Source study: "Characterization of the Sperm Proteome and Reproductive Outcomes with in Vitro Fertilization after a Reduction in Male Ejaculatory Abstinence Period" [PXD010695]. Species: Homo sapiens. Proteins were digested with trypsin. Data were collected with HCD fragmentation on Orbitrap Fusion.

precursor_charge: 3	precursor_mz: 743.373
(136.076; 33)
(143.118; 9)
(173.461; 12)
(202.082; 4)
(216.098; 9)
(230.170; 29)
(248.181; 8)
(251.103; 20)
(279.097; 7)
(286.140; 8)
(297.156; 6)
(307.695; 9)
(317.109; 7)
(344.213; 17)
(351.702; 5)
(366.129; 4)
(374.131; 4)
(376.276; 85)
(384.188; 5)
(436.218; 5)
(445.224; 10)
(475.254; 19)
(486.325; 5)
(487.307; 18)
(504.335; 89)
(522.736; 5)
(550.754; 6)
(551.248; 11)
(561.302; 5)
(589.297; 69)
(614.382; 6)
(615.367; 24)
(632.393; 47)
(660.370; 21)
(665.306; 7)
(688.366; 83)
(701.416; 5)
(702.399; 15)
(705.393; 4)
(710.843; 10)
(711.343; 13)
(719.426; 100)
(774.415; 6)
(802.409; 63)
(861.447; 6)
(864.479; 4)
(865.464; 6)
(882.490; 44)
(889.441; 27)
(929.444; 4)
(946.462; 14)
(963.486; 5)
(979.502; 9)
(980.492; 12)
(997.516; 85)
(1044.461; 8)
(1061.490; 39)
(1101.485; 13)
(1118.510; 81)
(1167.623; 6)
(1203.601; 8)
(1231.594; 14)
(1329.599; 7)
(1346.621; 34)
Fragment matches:
ion	m/z
Y immonium	136.076
internal-NS	202.082
internal-SQ	216.098
tag ion	230.170
internal-YS	251.103
internal-DY	279.097
internal-DGI	286.140
internal-SGDG	317.109
b1	344.213
y4-17(2+)	351.702
internal-DYS	366.129
internal-NSGD	374.131
y1	376.276
b2	475.254
y2-18	486.325
y2-17	487.307
y2	504.335
a3	561.302
b3	589.297
y3-18	614.382
y3-17	615.367
y3	632.393
a4	660.370
b4	688.366
y4-18	701.416
y4-17	702.399
y4	719.426
a5	774.415
b5	802.409
a6	861.447
y5-18	864.479
y5-17	865.464
y5	882.490
b6	889.441
b7-17	929.444
b7	946.462
y6-18	979.502
y6-17	980.492
y6	997.516
b8-17	1044.461
b8	1061.490
b9-17	1101.485
b9	1118.510
y8	1167.623
a10	1203.601
b10	1231.594
b11-17	1329.599
b11	1346.621
Possible identities: {"(tmt)-NMNVNSGDGIDYSQQK(tmt)": "99%"}
Formula: C87[13C]8H152N24[15N]2O33S
Intensity explained: 91%
Bonds covered: 15 of 15
Protein: Isoform 2 of Parkin coregulated gene protein (PACRG, Q96M98-2)
Location: 202-217
Species: Homo sapiens
Residues whose order the peaks leave open: none